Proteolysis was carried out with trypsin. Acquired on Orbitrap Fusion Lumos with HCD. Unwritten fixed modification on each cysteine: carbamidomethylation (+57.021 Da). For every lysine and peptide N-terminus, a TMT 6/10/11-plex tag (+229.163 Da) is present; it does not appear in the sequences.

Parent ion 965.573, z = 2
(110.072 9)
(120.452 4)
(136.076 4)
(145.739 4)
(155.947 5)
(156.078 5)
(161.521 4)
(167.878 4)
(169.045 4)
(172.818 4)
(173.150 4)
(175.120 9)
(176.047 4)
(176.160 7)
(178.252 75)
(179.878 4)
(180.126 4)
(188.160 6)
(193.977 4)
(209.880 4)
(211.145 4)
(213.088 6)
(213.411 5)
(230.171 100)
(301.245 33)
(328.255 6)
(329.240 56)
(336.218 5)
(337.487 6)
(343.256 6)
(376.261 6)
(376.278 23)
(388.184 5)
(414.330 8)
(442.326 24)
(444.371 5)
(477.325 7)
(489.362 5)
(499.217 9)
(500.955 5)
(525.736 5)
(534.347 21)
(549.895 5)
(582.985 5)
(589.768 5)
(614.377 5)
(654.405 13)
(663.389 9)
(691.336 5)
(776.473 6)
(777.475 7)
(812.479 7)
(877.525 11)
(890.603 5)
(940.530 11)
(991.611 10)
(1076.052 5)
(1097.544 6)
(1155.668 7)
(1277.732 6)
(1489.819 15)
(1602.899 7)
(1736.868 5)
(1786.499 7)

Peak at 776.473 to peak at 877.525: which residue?
For a gap of 101.052, the match is threonine (T), with residue mass 101.048.

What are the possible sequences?
- VLPDSAQLTLEGTK, secure

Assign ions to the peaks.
[(376.278, "y1"), (477.325, "y2"), (534.347, "y3"), (663.389, "y4"), (776.473, "y5"), (877.525, "y6"), (329.240, "b1"), (442.326, "b2"), (654.405, "b4"), (812.479, "b6"), (940.530, "b7"), (301.245, "a1"), (414.330, "a2"), (499.217, "internal-PDSAQ"), (230.171, "cleaved tag")]

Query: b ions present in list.
b1, b2, b4, b6 and b7.

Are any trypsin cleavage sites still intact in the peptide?
It has none.

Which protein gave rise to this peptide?
Riboflavin synthase (Dhaf_2809, B8FXB4), residues 17 to 30.

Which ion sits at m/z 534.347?
The ion y3 gives the peak at m/z 534.347; it corresponds to the last 3 residues (GTK), charge 1+.